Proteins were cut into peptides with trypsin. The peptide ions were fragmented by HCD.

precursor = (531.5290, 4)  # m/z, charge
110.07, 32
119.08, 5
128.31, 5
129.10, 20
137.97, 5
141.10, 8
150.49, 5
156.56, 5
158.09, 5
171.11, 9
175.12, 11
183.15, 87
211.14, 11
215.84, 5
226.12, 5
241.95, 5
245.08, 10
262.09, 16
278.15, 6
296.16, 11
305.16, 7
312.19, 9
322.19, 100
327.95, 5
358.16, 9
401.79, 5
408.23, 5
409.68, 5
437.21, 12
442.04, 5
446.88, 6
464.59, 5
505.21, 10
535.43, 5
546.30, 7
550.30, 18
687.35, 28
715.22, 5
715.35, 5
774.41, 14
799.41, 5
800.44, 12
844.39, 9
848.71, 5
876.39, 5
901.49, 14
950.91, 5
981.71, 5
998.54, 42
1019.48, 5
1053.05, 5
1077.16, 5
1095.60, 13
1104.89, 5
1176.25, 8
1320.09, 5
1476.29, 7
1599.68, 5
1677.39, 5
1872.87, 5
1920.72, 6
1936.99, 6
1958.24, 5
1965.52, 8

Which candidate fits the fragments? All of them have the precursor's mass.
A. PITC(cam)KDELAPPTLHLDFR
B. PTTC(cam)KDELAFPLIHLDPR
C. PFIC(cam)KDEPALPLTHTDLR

A = PITC(cam)KDELAPPTLHLDFR.

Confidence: 0.99
Interpreted peaks:
110.07  imm. H
158.09  y1-NH3
175.12  y1
183.15  a2
211.14  b2
245.08  internal-DE
262.09  internal-TC(cam)
278.15  internal-PPT-H2O
296.16  internal-PPT
305.16  y2-NH3
312.19  b3
322.19  y2
358.16  internal-DEL
437.21  y3
505.21  internal-TC(cam)KD
546.30  internal-PPTLH
550.30  y4
687.35  y5
715.35  b6
800.44  y6
844.39  b7
901.49  y7
998.54  y8
1095.60  y9